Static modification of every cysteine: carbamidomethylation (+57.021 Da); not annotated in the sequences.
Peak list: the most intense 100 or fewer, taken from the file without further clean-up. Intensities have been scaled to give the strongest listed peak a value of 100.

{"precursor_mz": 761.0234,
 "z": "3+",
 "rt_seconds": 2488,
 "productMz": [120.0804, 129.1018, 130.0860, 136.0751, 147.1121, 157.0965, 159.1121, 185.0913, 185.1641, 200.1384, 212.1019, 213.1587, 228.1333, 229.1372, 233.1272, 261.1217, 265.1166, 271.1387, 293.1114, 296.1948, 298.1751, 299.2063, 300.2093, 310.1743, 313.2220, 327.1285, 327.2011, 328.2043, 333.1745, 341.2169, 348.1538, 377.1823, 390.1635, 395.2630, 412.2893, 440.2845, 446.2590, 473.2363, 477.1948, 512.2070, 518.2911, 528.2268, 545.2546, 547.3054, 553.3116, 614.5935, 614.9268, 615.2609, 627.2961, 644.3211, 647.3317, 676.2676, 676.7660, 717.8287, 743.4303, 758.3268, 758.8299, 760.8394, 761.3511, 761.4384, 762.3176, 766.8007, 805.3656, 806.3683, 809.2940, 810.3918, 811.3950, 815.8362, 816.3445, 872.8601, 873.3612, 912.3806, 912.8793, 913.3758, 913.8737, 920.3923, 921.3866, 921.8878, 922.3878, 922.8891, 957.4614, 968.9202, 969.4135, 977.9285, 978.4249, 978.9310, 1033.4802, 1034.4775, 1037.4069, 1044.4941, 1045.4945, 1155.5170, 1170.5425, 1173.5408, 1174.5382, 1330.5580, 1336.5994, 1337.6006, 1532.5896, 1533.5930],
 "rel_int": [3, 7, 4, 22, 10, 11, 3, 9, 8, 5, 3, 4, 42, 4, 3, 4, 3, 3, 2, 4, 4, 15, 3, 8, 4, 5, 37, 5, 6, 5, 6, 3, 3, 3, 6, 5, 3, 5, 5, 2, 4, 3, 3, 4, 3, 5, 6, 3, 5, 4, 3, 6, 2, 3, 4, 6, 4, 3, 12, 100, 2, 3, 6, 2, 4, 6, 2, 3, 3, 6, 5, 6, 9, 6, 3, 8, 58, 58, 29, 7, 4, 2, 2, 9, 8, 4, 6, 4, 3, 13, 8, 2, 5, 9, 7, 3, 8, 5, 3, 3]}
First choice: GGIVIPNDGQCHLDSSGTYYK, 0.99
PTMs: only the fixed ones
Molecular formula: C98H149N27O34S
Theoretical neutral mass: 2280.0481 Da
Error: +0.1 ppm
Explained intensity: 58%
Bonds covered: 14 of 20
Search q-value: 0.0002
Cleavage: one end was not made by the enzyme
Order not fixed by the main ion series: G1-I3, G9-Q10, S15-T18
Identified fragments: {"129.1018": "y1-H2O", "130.0860": "y1-NH3", "136.0751": "Y immonium", "147.1121": "y1", "185.1641": "internal IV-CO", "200.1384": "a3", "212.1019": "internal PN", "213.1587": "internal IV", "228.1333": "b3", "229.1372": "b3 M+1", "265.1166": "internal TY", "299.2063": "a4", "300.2093": "a4 M+1", "310.1743": "y2", "327.1285": "internal PND", "327.2011": "b4", "328.2043": "b4 M+1", "412.2893": "a5", "440.2845": "b5", "473.2363": "y3", "512.2070": "internal PNDGQ", "758.3268": "y13(2+)", "758.8299": "y13(2+) M+1", "805.3656": "y7", "806.3683": "y7 M+1", "815.8362": "y14(2+)", "816.3445": "y14(2+) M+1", "872.8601": "y15(2+)", "873.3612": "y15(2+) M+1", "912.3806": "y16-H2O(2+)", "912.8793": "y16-NH3(2+)", "913.3758": "y16-NH3(2+) M+1", "913.8737": "y16-NH3(2+) M+2", "920.3923": "y8", "921.3866": "y16(2+)", "921.8878": "y16(2+) M+1", "922.3878": "y16(2+) M+2", "922.8891": "y16(2+) M+3", "968.9202": "y17-H2O(2+)", "969.4135": "y17-H2O(2+) M+1", "977.9285": "y17(2+)", "978.4249": "y17(2+) M+1", "978.9310": "y17(2+) M+2", "1033.4802": "y9", "1034.4775": "y9 M+1", "1170.5425": "y10", "1330.5580": "y11"}

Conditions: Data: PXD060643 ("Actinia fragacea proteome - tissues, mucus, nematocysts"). Sample organism: Actinia fragacea. The sample: extract: SDT buffer protein extract, trypsin digest. Digested with trypsin. The peptides were measured on Q Exactive HF.